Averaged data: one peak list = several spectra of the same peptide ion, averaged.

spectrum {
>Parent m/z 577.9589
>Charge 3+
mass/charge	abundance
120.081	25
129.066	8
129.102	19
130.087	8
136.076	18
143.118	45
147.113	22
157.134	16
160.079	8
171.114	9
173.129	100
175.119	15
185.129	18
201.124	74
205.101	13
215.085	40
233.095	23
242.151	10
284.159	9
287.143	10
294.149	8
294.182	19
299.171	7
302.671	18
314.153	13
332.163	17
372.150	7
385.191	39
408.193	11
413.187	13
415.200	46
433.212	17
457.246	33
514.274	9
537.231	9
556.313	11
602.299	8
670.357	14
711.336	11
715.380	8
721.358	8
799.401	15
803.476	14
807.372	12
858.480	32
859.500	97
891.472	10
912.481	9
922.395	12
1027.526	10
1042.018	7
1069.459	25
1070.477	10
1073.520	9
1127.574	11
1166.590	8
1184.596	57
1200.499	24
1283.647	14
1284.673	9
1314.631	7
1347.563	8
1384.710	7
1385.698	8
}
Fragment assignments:
120.081  Imm-F
129.102  y1-H2O
130.087  y1-NH3
136.076  Imm-Y
147.113  y1
173.129  a2
201.124  b2
284.159  b3-CH4SO
294.182  y2
457.246  y3
556.313  y4
670.357  y5
799.401  y6
912.481  y7
1127.574  y9
1166.590  y10-H2O
1184.596  y10
1384.710  y12
1385.698  y12 isotope
Best candidate: SIM[Oxidation]TVGTNLENVYFK
Reliability: 99%
Alternative assignments: none
Modifications: oxidation on M3; Explained intensity: 38%; Backbone bonds with an ion: 11 of 14

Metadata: The sample originates from Escherichia coli. Fragmentation was done with HCD.